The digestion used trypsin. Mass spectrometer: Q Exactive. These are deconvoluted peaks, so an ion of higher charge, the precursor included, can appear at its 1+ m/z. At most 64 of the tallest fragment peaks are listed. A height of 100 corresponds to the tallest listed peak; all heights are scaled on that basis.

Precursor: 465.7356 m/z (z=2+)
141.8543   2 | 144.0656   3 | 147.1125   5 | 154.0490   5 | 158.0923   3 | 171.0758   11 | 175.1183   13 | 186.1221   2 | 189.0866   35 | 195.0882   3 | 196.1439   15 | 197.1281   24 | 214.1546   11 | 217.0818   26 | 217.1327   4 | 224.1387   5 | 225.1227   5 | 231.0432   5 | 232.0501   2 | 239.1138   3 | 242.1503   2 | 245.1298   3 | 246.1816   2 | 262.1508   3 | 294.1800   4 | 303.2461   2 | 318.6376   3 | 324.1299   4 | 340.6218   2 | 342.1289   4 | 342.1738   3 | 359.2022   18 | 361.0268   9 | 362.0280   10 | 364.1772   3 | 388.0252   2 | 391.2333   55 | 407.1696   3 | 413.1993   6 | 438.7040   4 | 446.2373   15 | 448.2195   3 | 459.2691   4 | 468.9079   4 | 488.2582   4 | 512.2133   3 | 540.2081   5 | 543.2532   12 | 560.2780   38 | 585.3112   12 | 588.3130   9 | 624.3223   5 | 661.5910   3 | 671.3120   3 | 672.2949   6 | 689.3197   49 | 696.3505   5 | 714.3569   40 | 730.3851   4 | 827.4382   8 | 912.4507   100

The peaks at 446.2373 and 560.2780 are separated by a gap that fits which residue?
Taking the difference yields 114.0407, in agreement with asparagine (N), residue mass 114.0429.

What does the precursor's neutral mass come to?
M = (m/z − 1.00728) × 2 = 929.457 Da.

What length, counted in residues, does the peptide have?
A total of 8 residues.

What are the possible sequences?
QLENSPSR
Match confidence: almost certain, 99%

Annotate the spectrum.
y1 175.12 | y2 262.15 | y3 359.20 | y4 446.24 | y5 560.28 | y6 689.32 | b2 242.15 | y1-NH3 158.09 | y3-NH3 342.17 | y5-NH3 543.25 | y6-H2O 671.31 | y6-NH3 672.29 | b2-H2O 224.14 | b2-NH3 225.12 | a2 214.15

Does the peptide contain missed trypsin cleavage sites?
Zero.

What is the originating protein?
Cyclin-T1 (CCNT1, O60563), residues 18 to 25.

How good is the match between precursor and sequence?
By calculation the m/z is 465.7356, which means an error of 0.0 ppm.